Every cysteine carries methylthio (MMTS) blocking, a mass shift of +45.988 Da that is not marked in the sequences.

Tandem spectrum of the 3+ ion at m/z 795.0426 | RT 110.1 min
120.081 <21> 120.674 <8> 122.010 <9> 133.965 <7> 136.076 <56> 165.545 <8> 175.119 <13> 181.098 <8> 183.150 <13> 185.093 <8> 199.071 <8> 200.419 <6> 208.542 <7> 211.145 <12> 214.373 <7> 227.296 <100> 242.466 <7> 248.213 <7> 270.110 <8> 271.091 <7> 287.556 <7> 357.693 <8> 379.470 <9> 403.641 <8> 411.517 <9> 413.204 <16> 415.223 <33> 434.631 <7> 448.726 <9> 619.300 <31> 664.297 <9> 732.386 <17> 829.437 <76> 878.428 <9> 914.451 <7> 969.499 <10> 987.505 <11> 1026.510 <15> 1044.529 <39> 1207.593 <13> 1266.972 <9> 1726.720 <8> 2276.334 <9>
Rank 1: ESAPSLDTICLYGGTPIGQQMR
Estimated probability: 0.90
PTMs: only the fixed ones; Chemical formula: C100H163N27O34S3; Mass error: +1.8 ppm; Cleavages seen: 8 of 21; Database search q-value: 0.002; Observed mass: 2382.106 Da
Annotation: 136.076 = immonium Y | 175.119 = y1+ | 183.150 = internal PI-CO | 185.093 = internal PS | 199.071 = b2-H2O+ | 211.145 = internal PI | 270.110 = b3-H2O+ | 413.204 = internal PSLD | 415.223 = y7++ | 619.300 = y5+ | 732.386 = y6+ | 829.437 = y7+ | 914.451 = b9+ | 969.499 = y9-H2O+ | 987.505 = y9+ | 1026.510 = y10-H2O+ | 1044.529 = y10+ | 1207.593 = y11+

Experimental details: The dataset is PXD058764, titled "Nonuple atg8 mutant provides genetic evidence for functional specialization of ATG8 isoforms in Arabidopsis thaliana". Taxonomy: Arabidopsis thaliana. Conditions of this sample: strain: Col-0; material: seedlings, 7-day-old; extract: streptavidin pull-down of biotinylated proteins, on-bead trypsin digest. Enzyme used for proteolysis: trypsin. Data were collected with HCD fragmentation on Orbitrap Exploris 480.